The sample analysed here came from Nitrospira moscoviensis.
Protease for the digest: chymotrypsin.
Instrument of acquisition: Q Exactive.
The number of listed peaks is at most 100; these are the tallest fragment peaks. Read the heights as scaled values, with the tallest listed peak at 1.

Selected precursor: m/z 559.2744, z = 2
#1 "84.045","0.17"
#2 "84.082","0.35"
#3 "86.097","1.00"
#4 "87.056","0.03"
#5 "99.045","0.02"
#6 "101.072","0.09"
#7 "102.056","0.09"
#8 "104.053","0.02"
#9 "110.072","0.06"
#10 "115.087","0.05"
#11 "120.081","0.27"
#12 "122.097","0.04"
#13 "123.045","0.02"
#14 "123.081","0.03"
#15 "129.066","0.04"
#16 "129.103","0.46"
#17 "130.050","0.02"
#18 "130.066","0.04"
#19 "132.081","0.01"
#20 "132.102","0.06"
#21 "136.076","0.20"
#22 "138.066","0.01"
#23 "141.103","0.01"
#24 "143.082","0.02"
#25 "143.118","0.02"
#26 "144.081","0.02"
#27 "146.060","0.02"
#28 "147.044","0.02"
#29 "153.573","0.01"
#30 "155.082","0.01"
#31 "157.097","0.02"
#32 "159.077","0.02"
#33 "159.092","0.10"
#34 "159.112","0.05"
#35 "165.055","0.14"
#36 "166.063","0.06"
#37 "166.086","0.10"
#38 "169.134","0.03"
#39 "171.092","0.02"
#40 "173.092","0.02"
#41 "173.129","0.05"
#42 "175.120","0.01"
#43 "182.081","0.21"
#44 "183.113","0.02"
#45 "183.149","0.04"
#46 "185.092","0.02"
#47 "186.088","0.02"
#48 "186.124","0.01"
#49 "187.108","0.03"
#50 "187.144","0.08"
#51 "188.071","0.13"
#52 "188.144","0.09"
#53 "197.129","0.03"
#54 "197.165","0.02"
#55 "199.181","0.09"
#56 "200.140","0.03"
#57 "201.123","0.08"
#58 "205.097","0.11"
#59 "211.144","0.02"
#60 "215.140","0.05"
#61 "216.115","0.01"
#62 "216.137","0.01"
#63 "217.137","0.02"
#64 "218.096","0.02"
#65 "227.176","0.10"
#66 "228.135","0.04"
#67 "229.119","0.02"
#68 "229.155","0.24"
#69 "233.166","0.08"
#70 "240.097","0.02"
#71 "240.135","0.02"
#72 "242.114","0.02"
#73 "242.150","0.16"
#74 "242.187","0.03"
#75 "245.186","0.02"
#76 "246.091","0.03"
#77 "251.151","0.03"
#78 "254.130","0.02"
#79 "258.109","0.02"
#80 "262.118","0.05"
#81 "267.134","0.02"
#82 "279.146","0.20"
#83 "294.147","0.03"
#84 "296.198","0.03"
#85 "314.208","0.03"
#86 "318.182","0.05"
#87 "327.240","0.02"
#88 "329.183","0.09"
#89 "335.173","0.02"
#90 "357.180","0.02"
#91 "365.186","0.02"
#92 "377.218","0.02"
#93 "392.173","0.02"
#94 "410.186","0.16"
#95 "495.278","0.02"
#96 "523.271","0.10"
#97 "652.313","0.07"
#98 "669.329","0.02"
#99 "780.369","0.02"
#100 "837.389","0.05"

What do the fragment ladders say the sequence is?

The precursor sits at m/z 559.2744 with charge 2+, so the neutral mass is 1116.534 Da.

The b series is read from the N-terminus and starts from a proton (1.007):
b1 166.063: +165.056 = H with the terminal +27.99
b2 279.146: +113.083 = L/I
b3 410.186: +131.040 = M
b4 523.271: +113.085 = L/I
b5 652.313: +129.042 = E
b6 780.369: +128.056 = Q
b7 837.389: +57.020 = G
The gap from the last b ion to the whole peptide (MH+, less water) is 262.14, which corresponds to maybe V + Y; order not shown

That gives (+27.99)-HLMLEQG[262.14 Da]; these steps do not settle the rest. Mass does not tell L from I, so L stands for either.

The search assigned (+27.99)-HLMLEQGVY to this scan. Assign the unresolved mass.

- VY: calculated 262.132, observed 262.14
Calculated mass 1116.527 Da; observed 1116.534 Da.

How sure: 90%
What each peak is: 182.081 (y1); 166.063 (b1); 279.146 (b2); 410.186 (b3); 523.271 (b4); 652.313 (b5); 780.369 (b6); 837.389 (b7); 392.173 (b3-18); 138.066 (a1); 251.151 (a2); 495.278 (a4); 84.045 (imm(E-18)); 86.097 (imm(L/I)); 101.072 (imm(Q)); 102.056 (imm(E)); 104.053 (imm(M)); 110.072 (imm(H)); 136.076 (imm(Y))